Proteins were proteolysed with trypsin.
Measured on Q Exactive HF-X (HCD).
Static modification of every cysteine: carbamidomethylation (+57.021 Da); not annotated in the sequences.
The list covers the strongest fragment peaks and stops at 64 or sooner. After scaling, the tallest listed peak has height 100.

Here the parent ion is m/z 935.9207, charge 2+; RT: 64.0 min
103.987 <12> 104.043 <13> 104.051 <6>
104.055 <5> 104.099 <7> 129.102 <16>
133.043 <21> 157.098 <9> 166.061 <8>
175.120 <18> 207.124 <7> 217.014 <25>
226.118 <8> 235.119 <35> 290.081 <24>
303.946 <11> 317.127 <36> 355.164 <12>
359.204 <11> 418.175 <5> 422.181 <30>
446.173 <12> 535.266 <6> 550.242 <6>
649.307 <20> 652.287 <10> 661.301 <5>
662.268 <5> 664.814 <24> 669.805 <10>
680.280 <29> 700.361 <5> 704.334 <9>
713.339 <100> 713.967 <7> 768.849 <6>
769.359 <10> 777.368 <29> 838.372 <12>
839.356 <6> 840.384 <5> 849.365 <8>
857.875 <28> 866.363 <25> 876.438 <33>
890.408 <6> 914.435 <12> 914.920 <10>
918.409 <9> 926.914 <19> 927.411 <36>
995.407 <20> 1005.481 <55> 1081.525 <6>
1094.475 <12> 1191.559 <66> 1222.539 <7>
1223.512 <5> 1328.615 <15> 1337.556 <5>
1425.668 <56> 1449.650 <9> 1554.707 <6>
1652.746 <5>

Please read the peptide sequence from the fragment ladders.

Precursor m/z = 935.9207, charge = 2+, neutral mass = 1869.827 Da.

The y ions, taken from the C-terminus, build up from water plus a proton (19.018):
y1 175.120: +156.102 = R
y3 422.181: +247.061 = tentatively C(+57.02) + S, order unknown
y4 535.266: +113.085 = L/I
y5 649.307: +114.041 = N
y6 777.368: +128.061 = Q
y7 876.438: +99.070 = V
y8 1005.481: +129.043 = E
y9 1191.559: +186.078 = W
y10 1328.615: +137.056 = H
y11 1425.668: +97.053 = P
y12 1554.707: +129.039 = E
MH+ exceeds the last y ion by 316.13, corresponding to tentatively C(+57.02) + R, order unknown

b ladder, starting at 1.007 for a proton, read from the N-terminus:
b? 157.098: +156.091 = tentatively R, or G + V, order unknown
b? 317.127: +160.029 = C(+57.02)
b? 446.173: +129.046 = E
b? 680.280: +234.107 = tentatively A + Y, or F + S, or H + P, order unknown
b? 866.363: +186.083 = W
b? 995.407: +129.044 = E
b? 1094.475: +99.068 = V
b? 1222.539: +128.064 = Q
b? 1449.650: +227.111 = tentatively L/I + N, or Q + V, order unknown
Spacing between the final b ion and MH+ minus water: 403.17 = a gap, not read here

Sequence with mass gaps: <gap 156.091>CEPHWEVQNL<gap 247.061>R. L is written for L/I.

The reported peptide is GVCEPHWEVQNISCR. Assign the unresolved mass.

156.091 = GV (calculated 156.090)
247.061 = SC[+57.0215] (calculated 247.063)
The peptide's calculated mass is 1869.825 Da.

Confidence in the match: high
Fragment matches:
  175.12 y1+
  422.18 y3+
  535.27 y4+
  649.31 y5+
  777.37 y6+
  876.44 y7+
  1005.48 y8+
  1191.56 y9+
  1328.62 y10+
  664.81 y10++
  1425.67 y11+
  713.34 y11++
  1554.71 y12+
  857.88 y13++
  157.10 b2+
  317.13 b3+
  446.17 b4+
  680.28 b6+
  866.36 b7+
  995.41 b8+
  1094.48 b9+
  1222.54 b10+
  1449.65 b12+
  768.85 b13++
  704.33 y11-H2O++
  849.37 y13-NH3++
  662.27 b6-H2O+
  129.10 a2+
  418.18 a4+
  652.29 a6+
  838.37 a7+
  926.91 prec-H2O++
  927.41 prec-NH3++
  207.12 internal PH-CO
  235.12 internal PH
  290.08 internal CE
  550.24 internal EPHW
  133.04 immonium C(cam)